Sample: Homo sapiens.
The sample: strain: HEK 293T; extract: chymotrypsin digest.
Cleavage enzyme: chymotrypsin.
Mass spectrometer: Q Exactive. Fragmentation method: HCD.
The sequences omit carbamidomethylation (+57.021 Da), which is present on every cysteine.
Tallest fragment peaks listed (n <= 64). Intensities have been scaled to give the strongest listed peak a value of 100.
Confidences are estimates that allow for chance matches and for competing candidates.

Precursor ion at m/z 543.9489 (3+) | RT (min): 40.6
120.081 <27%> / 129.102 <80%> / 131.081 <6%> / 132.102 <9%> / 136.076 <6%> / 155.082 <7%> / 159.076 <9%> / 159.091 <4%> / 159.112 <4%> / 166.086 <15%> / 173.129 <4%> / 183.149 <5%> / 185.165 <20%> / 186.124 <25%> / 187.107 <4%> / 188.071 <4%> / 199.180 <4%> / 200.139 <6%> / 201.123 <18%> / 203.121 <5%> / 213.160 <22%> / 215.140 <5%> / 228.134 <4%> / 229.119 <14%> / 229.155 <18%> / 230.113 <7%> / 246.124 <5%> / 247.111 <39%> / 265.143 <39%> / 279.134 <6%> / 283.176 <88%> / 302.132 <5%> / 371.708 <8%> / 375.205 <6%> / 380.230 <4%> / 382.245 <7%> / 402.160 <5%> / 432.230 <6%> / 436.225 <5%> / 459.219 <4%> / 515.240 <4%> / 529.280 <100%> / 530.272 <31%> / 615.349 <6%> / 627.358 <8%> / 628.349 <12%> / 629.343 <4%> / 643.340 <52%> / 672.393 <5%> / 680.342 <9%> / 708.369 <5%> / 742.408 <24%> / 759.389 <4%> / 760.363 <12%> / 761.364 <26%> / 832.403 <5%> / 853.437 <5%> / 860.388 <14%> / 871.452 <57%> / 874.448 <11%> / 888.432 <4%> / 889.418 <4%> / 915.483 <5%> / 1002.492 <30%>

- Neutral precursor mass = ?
  Using (m/z − 1.00728) × 3, the mass is 1628.825 Da.

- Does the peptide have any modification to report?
  The answer is no.

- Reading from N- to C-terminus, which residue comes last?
  M, that is, methionine.

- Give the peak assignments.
    247.111 y2
  375.205 y3
  432.230 y4
  529.280 y5
  265.143 y5++
  628.349 y6
  759.389 y7
  888.432 y8
  459.219 b5
  230.113 b5++
  643.340 b7
  742.408 b8
  371.708 b8++
  871.452 b9
  436.225 b9++
  1002.492 b10
  853.437 b9-H2O
  615.349 a7
  155.082 internal PG
  185.165 internal IV-CO
  186.124 internal GK
  201.123 internal VE-CO
  213.160 internal IV
  229.119 internal VE
  283.176 internal PGK
  380.230 internal PGKP
  382.245 internal VPGK

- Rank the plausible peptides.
  1. KSGDAAIVEMVPGKPM, 99%

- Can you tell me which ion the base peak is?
  m/z 529.280 corresponds to y5, i.e. the last 5 residues (PGKPM), charge 1+.